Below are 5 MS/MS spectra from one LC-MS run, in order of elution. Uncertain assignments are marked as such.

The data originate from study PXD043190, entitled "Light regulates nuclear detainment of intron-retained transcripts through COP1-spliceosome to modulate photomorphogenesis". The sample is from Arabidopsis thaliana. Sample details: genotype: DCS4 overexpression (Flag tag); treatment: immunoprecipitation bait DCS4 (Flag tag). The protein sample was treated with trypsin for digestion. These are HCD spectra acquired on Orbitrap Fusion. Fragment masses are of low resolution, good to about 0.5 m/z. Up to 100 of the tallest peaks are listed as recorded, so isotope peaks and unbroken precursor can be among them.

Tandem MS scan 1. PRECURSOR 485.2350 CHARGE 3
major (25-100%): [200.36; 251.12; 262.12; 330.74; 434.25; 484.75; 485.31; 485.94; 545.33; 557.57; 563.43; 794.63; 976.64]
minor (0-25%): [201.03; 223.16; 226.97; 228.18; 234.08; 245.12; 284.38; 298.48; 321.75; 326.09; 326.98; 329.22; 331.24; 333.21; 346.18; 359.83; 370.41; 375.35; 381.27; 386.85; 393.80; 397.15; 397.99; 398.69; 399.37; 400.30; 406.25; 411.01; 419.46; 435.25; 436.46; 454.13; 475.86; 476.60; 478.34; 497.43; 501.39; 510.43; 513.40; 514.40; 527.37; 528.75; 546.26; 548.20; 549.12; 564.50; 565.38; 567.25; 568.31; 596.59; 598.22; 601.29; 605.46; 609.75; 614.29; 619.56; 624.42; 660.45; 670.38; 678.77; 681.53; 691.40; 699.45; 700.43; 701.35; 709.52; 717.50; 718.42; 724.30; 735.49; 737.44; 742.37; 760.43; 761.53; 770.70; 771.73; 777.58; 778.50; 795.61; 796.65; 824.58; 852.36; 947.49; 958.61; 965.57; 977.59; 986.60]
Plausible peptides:
- NIIHGSDGPETAKD	99%
Interpreted peaks:
ion	m/z
a2+	200.36
b2+	228.18
y2+	262.12
y3+	333.21
b8++	397.99
y4+	434.25
y4+ isotope	435.25
b4+	478.34
y11++	557.57
y5+	563.43
y5+ isotope	564.50
y12++	614.29
y6+	660.45
y13++	670.38
y7+	717.50
b7+	737.44
b8+	794.63
b8+ isotope	795.61
y10+	976.64
y10+ isotope	977.59

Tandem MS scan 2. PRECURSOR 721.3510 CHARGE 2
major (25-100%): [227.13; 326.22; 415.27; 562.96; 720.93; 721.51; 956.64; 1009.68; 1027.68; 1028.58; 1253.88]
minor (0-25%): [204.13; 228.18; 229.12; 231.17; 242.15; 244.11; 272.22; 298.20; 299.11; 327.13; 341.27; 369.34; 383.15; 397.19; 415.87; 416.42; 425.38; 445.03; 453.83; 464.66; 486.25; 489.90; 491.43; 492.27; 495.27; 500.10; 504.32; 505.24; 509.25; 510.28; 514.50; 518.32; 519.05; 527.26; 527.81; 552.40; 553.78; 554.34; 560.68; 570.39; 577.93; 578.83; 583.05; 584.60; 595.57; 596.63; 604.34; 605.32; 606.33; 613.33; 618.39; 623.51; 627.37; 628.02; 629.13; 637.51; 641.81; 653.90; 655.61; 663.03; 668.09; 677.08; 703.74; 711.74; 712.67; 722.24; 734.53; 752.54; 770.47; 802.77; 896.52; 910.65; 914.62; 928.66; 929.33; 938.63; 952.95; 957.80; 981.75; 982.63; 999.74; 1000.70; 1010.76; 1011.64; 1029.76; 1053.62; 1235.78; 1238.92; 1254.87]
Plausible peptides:
- EKDHIEGFAPEVA	99%
Interpreted peaks:
ion	m/z
y4+	415.27
y5+	486.25
b4+	510.28
a5+	595.57
b5-H2O+	605.32
b5+	623.51
precursor-H2O++	712.67
b6-H2O+	734.53
b6+	752.54
y9-H2O+	914.62
b8-H2O+	938.63
b8+	956.64
b8+ isotope	957.80
b9-H2O+	1009.68
b9-H2O+ isotope	1010.76
b9+	1027.68
b9+ isotope	1028.58
b11-H2O+	1235.78
b11+	1253.88
b11+ isotope	1254.87

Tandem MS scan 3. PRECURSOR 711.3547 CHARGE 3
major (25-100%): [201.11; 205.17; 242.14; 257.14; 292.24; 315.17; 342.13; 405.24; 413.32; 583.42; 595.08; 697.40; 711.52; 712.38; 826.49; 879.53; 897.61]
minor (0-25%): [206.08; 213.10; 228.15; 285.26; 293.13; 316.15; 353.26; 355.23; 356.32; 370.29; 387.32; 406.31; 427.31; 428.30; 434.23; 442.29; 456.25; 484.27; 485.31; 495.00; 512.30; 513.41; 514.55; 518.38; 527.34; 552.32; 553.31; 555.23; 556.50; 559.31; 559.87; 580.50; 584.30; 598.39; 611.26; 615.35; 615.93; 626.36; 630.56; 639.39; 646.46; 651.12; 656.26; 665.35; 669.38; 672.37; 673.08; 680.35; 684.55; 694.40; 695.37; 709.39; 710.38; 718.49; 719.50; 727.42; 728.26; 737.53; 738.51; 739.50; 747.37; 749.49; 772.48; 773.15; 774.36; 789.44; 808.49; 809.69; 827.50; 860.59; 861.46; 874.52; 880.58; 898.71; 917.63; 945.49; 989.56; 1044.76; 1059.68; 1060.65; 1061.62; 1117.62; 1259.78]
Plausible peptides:
- SINPDEAVAYGAAVQGAILSGE	99%
Interpreted peaks:
ion	m/z
b2+	201.11
y2+	205.17
y3+	292.24
b3+	315.17
y4-H2O+	387.32
y4+	405.24
y5+	518.38
b5+	527.34
b11++	559.31
b12++	595.08
b13++	630.56
b6-NH3+	639.39
y7+	646.46
b7+	727.42
b16++	772.48
b8+	826.49
b9-H2O+	879.53
b9-H2O+ isotope	880.58
b9+	897.61
b9+ isotope	898.71
b10+	1060.65
b10+ isotope	1061.62
b11+	1117.62

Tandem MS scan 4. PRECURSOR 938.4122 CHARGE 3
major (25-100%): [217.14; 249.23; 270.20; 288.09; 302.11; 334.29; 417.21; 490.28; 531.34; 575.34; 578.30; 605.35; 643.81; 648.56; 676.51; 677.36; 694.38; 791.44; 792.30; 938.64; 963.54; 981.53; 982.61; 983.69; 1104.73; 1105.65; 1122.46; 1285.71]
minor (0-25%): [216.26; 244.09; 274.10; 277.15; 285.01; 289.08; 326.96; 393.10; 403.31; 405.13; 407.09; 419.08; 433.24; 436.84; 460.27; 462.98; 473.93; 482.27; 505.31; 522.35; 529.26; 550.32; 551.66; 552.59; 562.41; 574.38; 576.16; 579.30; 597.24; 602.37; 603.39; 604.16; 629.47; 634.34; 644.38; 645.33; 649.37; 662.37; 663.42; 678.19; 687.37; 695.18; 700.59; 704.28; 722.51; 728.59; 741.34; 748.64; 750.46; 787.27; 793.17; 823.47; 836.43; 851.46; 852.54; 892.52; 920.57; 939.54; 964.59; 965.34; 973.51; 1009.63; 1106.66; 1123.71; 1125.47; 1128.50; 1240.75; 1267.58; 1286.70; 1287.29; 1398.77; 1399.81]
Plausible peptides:
- YLGPFSGESPSYLTGEFPGDYGWDTA	90%
Interpreted peaks:
ion	m/z
a2+	249.23
b2+	277.15
b3+	334.29
b5+	578.30
b5+ isotope	579.30
b7+	722.51
b14++	750.46
b8+	851.46
b9-H2O+	920.57
y9+	981.53
b11+	1122.46
y10+	1128.50
b12-H2O+	1267.58
b12+	1285.71
b12+ isotope	1286.70
b13+	1398.77
b13+ isotope	1399.81

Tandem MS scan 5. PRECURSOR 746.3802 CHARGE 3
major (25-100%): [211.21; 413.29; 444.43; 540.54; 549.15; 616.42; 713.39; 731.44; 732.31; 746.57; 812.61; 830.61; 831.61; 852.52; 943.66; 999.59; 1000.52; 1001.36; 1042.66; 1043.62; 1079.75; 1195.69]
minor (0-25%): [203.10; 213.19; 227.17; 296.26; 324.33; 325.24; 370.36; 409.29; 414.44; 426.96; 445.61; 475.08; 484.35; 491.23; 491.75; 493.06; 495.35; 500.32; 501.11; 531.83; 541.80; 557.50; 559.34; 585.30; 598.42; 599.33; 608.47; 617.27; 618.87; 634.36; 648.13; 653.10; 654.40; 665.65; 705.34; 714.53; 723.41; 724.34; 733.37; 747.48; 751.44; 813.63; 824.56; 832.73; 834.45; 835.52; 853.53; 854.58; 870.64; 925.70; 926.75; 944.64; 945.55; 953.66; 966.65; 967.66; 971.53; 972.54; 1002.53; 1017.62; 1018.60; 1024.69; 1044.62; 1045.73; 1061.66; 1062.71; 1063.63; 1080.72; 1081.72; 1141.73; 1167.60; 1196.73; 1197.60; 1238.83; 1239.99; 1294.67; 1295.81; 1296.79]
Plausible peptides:
- M[+15.9949]PTFFE[-18.0106]TFPVVLVDGDGIVR	45%
- M[+15.9949]PT[-18.0106]FFETFPVVLVDGDGIVR	25%
- M[+15.9949]PTFFET[-18.0106]FPVVLVDGDGIVR	15%
Interpreted peaks (top candidate):
ion	m/z
b2-H2O+	227.17
y3-NH3+	370.36
y4+	444.43
y4+ isotope	445.61
y5+	559.34
b10++ or y6-H2O+	598.42
y6+	616.42
y6+ isotope	617.27
b11++	648.13
a6+	723.41
y7+	731.44
y7+ isotope	732.31
b6+	751.44
a7+	824.56
y8+	830.61
y8+ isotope	831.61
b7-H2O+	834.45
b7+	852.52
b7+ isotope	853.53
y9+	943.66
y9+ isotope	944.64
a8+	971.53
b8+	999.59
b8+ isotope	1000.52
y10+	1042.66
y11+	1141.73
b10+	1195.69
b10+ isotope	1196.73
y12+	1238.83
y12+ isotope	1239.99
b11+	1294.67